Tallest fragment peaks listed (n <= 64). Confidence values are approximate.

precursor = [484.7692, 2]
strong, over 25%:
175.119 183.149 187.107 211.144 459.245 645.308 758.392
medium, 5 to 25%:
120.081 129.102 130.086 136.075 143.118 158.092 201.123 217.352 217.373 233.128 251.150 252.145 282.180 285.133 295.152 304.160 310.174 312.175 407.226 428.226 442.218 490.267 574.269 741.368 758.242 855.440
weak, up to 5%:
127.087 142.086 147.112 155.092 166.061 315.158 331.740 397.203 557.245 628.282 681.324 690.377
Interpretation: LPLADFHR
ID confidence: firm
Alternatives: n/a
Modified residues: none; Formula: C45H69N13O11; Precursor mass error: -0.1 ppm; Backbone bonds with an ion: 7 of 7; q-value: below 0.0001; Observed mass: 967.524 Da
Fragment annotation:
120.08  Imm-F
158.09  y1-17
175.12  y1
183.15  a2
211.14  b2
282.18  int. PLA
285.13  int. FH
295.15  y2-17
312.18  y2
428.23  y7^2
442.22  y3-17
459.25  y3
557.25  y4-17
574.27  y4
628.28  y5-17
645.31  y5
741.37  y6-17
758.39  y6
855.44  y7

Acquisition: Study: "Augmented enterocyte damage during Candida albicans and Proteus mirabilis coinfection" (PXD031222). Organisms in this study: Candida albicans and Proteus mirabilis HI4320. Recorded for this sample: strain: HI4320; medium: KBM cell culture medium; treatment: none (unconditioned medium); time: 5 h. Proteins were proteolysed with trypsin. Mass spectrometer: Q Exactive HF.